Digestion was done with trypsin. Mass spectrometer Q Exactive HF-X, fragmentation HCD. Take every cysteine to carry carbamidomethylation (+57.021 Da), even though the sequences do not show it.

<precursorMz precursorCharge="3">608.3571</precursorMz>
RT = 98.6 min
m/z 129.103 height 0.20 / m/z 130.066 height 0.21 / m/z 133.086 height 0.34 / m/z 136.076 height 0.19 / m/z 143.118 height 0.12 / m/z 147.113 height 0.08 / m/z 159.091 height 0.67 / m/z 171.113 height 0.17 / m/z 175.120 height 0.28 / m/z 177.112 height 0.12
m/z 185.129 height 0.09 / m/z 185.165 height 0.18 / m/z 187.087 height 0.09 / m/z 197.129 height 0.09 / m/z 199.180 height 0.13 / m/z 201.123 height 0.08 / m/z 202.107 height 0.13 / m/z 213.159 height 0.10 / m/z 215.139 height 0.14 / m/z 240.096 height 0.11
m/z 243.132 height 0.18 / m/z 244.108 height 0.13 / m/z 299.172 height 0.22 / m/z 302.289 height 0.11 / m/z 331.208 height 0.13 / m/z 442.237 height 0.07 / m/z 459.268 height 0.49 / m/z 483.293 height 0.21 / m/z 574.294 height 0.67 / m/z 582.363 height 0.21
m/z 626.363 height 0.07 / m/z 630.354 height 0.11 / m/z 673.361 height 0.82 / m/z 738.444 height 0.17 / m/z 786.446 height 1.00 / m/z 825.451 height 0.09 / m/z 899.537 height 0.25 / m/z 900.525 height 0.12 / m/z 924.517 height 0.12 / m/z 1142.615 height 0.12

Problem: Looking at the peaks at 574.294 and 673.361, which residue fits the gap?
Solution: The observed gap, 99.067, agrees with the residue mass of valine (V), 99.068.

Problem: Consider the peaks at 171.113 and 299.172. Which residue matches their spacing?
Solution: The difference is 128.059, which corresponds to glutamine (Q), residue mass 128.059.

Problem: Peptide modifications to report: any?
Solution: No, none.

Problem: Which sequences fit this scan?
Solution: VAQLAVVGWILVDQGVR, 99%

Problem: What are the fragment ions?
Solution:
| m/z | ion |
|---|---|
| 175.120 | y1 +R |
| 331.208 | y3 +GV |
| 459.268 | y4 +Q |
| 574.294 | y5 +D |
| 673.361 | y6 +V |
| 786.446 | y7 +L |
| 899.537 | y8 +I |
| 1142.615 | y10 +GW |
| 171.113 | b2 +VA |
| 299.172 | b3 +Q |
| 483.293 | b5 +LA |
| 582.363 | b6 +V |
| 738.444 | b8 +VG |
| 924.517 | b9 +W |
| 442.237 | y4-NH3 |
| 143.118 | a2 |
| 185.129 | internal-LA |
| 185.165 | internal-LV-CO |
| 213.159 | internal-LV |
| 244.108 | internal-GW |
| 159.091 | imm(W) |

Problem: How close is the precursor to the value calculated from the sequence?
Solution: Taking 608.3561 as the calculated m/z, the error equals +1.6 ppm.